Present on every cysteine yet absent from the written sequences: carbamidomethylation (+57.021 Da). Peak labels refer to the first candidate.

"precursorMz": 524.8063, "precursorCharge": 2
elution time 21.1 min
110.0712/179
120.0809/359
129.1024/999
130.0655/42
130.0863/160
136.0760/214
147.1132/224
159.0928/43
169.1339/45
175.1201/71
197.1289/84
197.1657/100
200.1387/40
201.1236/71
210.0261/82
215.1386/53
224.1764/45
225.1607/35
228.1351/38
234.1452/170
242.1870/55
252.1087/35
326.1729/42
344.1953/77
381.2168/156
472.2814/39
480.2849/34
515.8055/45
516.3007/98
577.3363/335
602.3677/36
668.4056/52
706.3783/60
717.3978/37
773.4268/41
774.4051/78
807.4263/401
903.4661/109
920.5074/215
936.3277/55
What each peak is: 147.1132 is y(1)+ +K, 234.1452 is y(2)+ +S, 381.2168 is y(3)+ +F, 480.2849 is y(4)+ +V, 577.3363 is y(5)+ +P, 706.3783 is y(6)+ +E, 807.4263 is y(7)+ +T, 920.5074 is y(8)+ +L, 242.1870 is b(2)+ +KL, 472.2814 is b(4)+ +TE, 668.4056 is b(6)+ +PV, 129.1024 is y(1)-H2O+, 130.0863 is y(1)-NH3+, 224.1764 is b(2)-H2O+, 225.1607 is b(2)-NH3+, 515.8055 is p-H2O++, 169.1339 is int. PV-CO, 197.1289 is int. PV, 215.1386 is int. LT, 326.1729 is int. EPV, 344.1953 is int. PVF, 120.0809 is immonium F
Sequence: KLTEPVFSK, 0.99
Mods: none
Calculated monoisotopic mass: 1047.5964 Da
Precursor error: +1.5 ppm
Cleavages seen: 8 of 8
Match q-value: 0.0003
Peptide ends: one end was not made by the enzyme
Residues whose order the peaks leave open: none

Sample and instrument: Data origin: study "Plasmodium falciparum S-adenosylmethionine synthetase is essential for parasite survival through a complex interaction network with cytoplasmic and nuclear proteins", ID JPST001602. Recorded for this sample: organism: Plasmodium falciparum; strain: NF54; extract: streptavidin pull-down of biotinylated proteins; method: nanoLC-MS/MS Orbitrap Exploris 480 DDA positive mode. Proteins were cut into peptides with trypsin. Fragmentation used: HCD.